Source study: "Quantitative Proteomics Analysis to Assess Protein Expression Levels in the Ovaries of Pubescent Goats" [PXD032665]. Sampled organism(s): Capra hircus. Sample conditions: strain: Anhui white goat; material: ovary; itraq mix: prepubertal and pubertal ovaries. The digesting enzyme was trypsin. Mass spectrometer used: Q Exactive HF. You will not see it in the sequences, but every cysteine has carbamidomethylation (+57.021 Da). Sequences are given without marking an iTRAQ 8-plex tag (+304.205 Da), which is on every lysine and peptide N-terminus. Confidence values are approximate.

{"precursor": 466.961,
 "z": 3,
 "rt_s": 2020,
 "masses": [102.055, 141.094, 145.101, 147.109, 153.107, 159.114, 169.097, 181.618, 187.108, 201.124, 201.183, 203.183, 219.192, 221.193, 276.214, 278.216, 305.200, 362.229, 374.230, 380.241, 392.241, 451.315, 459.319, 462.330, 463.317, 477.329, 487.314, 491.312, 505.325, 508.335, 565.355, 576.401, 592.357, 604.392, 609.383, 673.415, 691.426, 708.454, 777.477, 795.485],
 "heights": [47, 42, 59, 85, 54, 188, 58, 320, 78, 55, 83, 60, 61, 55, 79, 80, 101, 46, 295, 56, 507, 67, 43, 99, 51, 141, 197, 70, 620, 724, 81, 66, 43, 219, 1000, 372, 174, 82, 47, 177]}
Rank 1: SVLSVSAK
Estimated probability: 0.99
Competing matches: none
Bond coverage: 6 of 7
Residues whose order the peaks leave open: S6-A7
Assignments:
| m/z | ion |
|---|---|
| 451.32 | y1 |
| 609.38 | y3 |
| 305.20 | y3(2+) |
| 708.45 | y4 |
| 795.49 | y5 |
| 392.24 | b1 |
| 491.31 | b2 |
| 604.39 | b3 |
| 691.43 | b4 |
| 505.33 | y2-NH3 |
| 592.36 | y3-NH3 |
| 777.48 | y5-H2O |
| 673.42 | b4-H2O |
| 463.32 | a2 |
| 576.40 | a3 |
| 159.11 | internal SV-CO |
| 169.10 | internal SV-H2O |
| 187.11 | internal SV |
| 201.12 | internal LS |